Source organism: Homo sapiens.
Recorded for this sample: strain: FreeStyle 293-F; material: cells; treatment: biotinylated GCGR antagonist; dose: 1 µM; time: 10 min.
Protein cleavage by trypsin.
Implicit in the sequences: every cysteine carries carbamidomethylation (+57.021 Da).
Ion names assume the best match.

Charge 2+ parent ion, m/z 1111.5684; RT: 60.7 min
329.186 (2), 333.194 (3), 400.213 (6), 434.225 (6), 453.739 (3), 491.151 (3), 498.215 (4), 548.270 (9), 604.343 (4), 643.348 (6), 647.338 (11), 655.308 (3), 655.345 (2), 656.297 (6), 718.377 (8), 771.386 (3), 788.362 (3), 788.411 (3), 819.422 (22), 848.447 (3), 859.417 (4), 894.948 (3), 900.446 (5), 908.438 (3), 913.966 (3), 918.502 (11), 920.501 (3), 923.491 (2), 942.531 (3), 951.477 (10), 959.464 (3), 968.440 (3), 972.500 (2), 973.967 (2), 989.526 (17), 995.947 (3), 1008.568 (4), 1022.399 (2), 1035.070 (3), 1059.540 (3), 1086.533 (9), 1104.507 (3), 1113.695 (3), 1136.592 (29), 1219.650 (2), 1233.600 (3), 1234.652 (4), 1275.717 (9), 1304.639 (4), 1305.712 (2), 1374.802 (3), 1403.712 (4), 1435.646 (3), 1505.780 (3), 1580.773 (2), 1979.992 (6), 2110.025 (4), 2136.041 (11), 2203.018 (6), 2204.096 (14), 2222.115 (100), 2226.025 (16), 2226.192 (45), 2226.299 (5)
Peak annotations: y4 at 434.225, y5 at 548.270, y6 at 647.338, y7 at 718.377, y8 at 819.422, y9 at 918.502, y10 at 989.526, y11 at 1136.592, y15 at 1580.773, b3 at 329.186, b4 at 400.213, b7 at 771.386, b8 at 900.446, b10 at 1086.533, b11 at 1233.600, b12 at 1304.639, b13 at 1403.712, y10-NH3 at 972.500, parent at 2222.115
Candidates, best first: {"IQSALEEESVFAVTAVNASEK": "99%"}
Modifications: none; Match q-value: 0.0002; Protein: Nuclear pore complex protein Nup107 (NUP107, P57740); Residues: 230-250; Neutral mass: 2221.122 Da; Residues the ladder does not order: I1-S3, L5-E6, S9-V10, A18-K21